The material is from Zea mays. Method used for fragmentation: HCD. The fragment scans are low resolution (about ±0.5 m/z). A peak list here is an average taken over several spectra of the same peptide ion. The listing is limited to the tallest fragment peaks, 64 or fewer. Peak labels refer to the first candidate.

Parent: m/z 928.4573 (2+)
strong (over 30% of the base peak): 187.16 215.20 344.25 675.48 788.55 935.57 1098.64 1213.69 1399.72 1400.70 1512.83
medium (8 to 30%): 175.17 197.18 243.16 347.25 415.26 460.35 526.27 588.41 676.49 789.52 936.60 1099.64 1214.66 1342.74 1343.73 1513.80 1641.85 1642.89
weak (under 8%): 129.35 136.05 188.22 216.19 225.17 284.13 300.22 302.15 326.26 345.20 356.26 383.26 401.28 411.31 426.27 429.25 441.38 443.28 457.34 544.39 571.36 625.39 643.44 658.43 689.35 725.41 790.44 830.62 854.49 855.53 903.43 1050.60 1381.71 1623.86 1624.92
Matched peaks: Y immonium = 136.05, y1 = 175.17, a2 = 187.16, b2-H2O = 197.18, b2 = 215.20, b3-H2O = 326.26, b3 = 344.25, y3 = 347.25, a4 = 429.25, y4-NH3 = 443.28, b4 = 457.34, y4 = 460.35, y5-NH3 = 571.36, y5 = 588.41, b6-H2O = 625.39, b6 = 643.44, y6-NH3 = 658.43, y6 = 675.48, y6 13C = 676.49, y7 = 788.55, y7 13C = 789.52, b8-H2O = 903.43, y8 = 935.57, y8 13C = 936.60, b9-H2O = 1050.60, y9 = 1098.64, y9 13C = 1099.64, y10 = 1213.69, y10 13C = 1214.66, y11 = 1342.74, y11 13C = 1343.73, y12-H2O = 1381.71, y12 = 1399.72, y12 13C = 1400.70, y13 = 1512.83, y13 13C = 1513.80, y14-H2O = 1623.86, y14 = 1641.85, y14 13C = 1642.89
Peptide call: TLELGEDYFISQIGDR [0.99]
Modifications: none | Chemical formula: C82H126N20O29 | Cleavages seen: 13 of 15 | Order not shown by the fragments: T1-L2, G14-D15